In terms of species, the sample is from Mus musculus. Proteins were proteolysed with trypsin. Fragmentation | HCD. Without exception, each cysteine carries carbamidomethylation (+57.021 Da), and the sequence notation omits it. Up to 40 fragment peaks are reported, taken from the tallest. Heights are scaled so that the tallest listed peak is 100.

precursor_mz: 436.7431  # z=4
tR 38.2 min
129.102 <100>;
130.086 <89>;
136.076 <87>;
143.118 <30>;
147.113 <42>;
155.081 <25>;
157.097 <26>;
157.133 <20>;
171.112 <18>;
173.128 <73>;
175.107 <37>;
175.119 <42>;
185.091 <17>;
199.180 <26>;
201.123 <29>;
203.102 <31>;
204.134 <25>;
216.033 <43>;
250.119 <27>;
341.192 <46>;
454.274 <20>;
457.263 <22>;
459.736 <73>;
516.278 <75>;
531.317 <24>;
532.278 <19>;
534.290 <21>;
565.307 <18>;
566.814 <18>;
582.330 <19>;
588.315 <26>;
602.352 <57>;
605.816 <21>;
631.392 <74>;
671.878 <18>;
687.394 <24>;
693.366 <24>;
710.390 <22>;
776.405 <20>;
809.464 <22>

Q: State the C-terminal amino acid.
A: Lysine, K.

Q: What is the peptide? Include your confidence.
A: TTQAPLHSVVQQLHGK (confident)

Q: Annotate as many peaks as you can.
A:
* 147.113 = y1
* 204.134 = y2
* 341.192 = y3
* 454.274 = y4
* 582.330 = y5
* 710.390 = y6
* 809.464 = y7
* 566.814 = y10^2
* 671.878 = y12^2
* 203.102 = b2
* 129.102 = y1-H2O
* 130.086 = y1-NH3
* 565.307 = y5-NH3
* 693.366 = y6-NH3
* 185.091 = b2-H2O
* 459.736 = b9-NH3^2
* 175.107 = a2